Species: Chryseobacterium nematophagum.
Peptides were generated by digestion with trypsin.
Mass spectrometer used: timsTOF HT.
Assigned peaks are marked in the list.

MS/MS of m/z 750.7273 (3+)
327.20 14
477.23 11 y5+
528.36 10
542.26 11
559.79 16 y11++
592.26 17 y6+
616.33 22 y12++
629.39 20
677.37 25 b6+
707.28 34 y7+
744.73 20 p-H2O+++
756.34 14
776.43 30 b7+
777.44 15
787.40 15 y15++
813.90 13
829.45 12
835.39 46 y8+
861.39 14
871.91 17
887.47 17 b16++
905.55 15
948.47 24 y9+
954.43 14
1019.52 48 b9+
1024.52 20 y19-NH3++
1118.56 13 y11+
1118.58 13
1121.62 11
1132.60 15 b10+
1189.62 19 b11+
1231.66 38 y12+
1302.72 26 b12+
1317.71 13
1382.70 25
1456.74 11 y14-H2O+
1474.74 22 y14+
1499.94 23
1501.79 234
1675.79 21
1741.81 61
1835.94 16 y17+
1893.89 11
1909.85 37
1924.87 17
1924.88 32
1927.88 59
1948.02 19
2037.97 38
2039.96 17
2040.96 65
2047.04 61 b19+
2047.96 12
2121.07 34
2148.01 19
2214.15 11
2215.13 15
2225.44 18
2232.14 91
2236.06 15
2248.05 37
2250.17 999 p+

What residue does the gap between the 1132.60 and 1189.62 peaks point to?
Observed 57.02, residue mass 57.02, matched to glycine (G).

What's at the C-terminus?
Lysine (K)

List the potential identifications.
KGTQYVVQDLGIIKDDASN[+0.9840]GK - good

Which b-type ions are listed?
b6, b7, b9, b10, b11, b12, b16 and b19.